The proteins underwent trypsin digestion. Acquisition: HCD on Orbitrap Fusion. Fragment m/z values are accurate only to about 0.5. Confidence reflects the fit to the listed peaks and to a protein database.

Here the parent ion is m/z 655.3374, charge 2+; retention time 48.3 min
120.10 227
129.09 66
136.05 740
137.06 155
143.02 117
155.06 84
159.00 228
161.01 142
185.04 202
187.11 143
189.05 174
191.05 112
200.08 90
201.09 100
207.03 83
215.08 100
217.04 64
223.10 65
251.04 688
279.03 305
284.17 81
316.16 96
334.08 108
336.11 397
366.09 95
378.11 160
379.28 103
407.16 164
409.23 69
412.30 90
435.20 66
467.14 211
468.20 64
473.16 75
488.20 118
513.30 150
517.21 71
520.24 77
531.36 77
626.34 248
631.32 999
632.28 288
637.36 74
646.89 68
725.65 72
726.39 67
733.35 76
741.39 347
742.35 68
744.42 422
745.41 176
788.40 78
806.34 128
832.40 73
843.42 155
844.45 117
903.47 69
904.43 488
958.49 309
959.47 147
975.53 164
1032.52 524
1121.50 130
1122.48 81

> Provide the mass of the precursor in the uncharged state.
Computed: 1308.660 Da. Method: (m/z − 1.00728) × 2.

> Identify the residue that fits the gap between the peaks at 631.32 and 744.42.
A difference of 113.10 is observed; it matches leucine or isoleucine (L/I), residue mass 113.08.

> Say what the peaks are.
631.32 = y5, 136.05 = immonium Y, 744.42 = y6, 958.49 = y8, 632.28 = y5 13C, 467.14 = b4, 185.04 = y1, 745.41 = y6 13C, 189.05 = b2, 843.42 = y7, 959.47 = y8 13C, 161.01 = a2, 1121.50 = y9, 334.08 = b3-H2O, 316.16 = y5^2+, 1122.48 = y9 13C, 517.21 = y4-NH3, 726.39 = y6-H2O, 435.20 = y3, 468.20 = b4 13C

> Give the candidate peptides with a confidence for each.
TSYDVLPVSYR(+10.01) (prob. 0.99)

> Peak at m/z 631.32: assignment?
Assignment for m/z 631.32: y5, i.e. the last 5 residues (PVSYR), charge 1+.

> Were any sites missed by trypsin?
Missed sites: 0.